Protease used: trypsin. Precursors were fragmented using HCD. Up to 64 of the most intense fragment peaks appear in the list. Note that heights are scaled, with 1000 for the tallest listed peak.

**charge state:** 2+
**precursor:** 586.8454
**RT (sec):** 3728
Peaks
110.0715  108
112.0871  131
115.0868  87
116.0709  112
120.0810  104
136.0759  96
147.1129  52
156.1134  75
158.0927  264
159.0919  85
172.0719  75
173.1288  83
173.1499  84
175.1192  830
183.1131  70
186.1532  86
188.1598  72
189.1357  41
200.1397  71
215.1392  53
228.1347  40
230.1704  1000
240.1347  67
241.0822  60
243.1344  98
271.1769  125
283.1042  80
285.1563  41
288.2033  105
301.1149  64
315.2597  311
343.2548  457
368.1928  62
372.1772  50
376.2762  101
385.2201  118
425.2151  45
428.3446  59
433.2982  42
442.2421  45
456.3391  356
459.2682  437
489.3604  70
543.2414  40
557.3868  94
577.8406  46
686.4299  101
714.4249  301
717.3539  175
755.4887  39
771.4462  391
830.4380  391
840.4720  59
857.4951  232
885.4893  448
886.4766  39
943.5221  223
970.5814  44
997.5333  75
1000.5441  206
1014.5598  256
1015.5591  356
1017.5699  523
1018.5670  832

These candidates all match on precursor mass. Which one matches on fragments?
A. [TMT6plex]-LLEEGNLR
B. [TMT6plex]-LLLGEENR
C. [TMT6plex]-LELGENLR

A, peptide [TMT6plex]-LLEEGNLR.

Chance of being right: 0.99
Explained peaks: 175.1192 = y1 | 288.2033 = y2 | 459.2682 = y4 | 717.3539 = y6 | 830.4380 = y7 | 343.2548 = b1 | 456.3391 = b2 | 714.4249 = b4 | 771.4462 = b5 | 885.4893 = b6 | 158.0927 = y1-NH3 | 271.1769 = y2-NH3 | 385.2201 = y3-NH3 | 442.2421 = y4-NH3 | 315.2597 = a1 | 428.3446 = a2 | 557.3868 = a3 | 686.4299 = a4 | 857.4951 = a6 | 577.8406 = precursor-H2O 2+ | 172.0719 = internal GN | 200.1397 = internal NL-CO | 215.1392 = internal LE-CO | 228.1347 = internal NL | 243.1344 = internal LE | 283.1042 = internal EGN-H2O | 285.1563 = internal GNL | 301.1149 = internal EGN | 372.1772 = internal LEE | 112.0871 = Imm-R-NH3 | 230.1704 = cleaved tag